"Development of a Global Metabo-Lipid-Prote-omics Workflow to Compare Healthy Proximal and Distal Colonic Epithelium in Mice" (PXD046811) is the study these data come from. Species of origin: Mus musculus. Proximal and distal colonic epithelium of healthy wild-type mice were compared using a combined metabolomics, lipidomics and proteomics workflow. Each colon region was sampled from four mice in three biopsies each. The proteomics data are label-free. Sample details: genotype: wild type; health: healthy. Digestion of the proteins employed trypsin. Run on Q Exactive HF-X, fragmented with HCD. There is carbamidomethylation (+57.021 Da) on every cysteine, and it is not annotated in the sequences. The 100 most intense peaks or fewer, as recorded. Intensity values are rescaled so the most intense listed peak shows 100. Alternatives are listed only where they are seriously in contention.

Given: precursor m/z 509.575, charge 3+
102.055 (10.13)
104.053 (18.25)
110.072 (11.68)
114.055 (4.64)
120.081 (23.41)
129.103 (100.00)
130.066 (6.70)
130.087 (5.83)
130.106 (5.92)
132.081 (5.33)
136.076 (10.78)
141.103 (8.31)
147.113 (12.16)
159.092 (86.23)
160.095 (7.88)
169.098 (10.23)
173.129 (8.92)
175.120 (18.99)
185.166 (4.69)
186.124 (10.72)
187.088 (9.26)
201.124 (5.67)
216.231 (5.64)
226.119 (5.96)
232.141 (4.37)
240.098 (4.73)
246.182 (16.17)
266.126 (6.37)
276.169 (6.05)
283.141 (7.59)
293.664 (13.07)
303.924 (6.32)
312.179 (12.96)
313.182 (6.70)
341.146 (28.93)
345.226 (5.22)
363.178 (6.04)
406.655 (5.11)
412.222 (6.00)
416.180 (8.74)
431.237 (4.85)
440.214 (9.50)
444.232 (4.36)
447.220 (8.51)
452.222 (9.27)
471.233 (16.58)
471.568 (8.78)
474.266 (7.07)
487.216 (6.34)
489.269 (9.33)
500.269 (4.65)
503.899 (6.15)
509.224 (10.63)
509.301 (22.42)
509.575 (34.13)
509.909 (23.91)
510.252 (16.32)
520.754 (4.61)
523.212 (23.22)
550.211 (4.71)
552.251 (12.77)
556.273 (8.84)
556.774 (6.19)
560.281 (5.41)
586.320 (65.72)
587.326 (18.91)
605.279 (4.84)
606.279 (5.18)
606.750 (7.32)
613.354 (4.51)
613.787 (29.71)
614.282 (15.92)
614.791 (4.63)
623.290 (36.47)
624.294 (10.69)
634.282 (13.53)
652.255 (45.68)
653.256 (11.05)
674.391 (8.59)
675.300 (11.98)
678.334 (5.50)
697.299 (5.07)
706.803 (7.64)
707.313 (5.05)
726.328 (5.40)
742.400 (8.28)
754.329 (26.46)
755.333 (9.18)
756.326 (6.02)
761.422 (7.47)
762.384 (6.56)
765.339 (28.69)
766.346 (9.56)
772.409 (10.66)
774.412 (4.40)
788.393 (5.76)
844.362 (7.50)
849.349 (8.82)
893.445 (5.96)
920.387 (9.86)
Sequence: DGKDAFKIECMGR - 99%
Chemical formula: C63H103N19O21S2
Calculated monoisotopic mass: 1525.7017 Da
Bond coverage: 12 of 12
From protein: Filamin-binding LIM protein 1 (Fblim1, Q71FD7)
Location: 316-328
Organism: Mus musculus
Matched peaks: Imm-E (102.055) | Imm-M (104.053) | Imm-F (120.081) | y1 (175.120) | y2 (232.141) | b3-H2O (283.141) | y3 (363.178) | b4 (416.180) | y7++ (447.220) | y11+++ (452.222) | y12+++ (471.233) | y12+++ M+1 (471.568) | b5 (487.216) | prec-NH3+++ (503.899) | prec+++ (509.575) | prec+++ M+1 (509.909) | y8++ (520.754) | y4 (523.212) | y9++ (556.273) | y9++ M+1 (556.774) | y10-NH3++ (605.279) | y10++ (613.787) | b6 (634.282) | y5 (652.255) | y5 M+1 (653.256) | b7 (762.384) | y6 (765.339) | y6 M+1 (766.346)
Further peaks fit a co-eluting peptide: AGHASGAAMWPGADVK (3+), giving y1 (147.113) | y2 (246.182) | b3 (266.126) | y5 (489.269) | b7 (552.251) | y6 (586.320) | b8 (623.290) | b9 (754.329)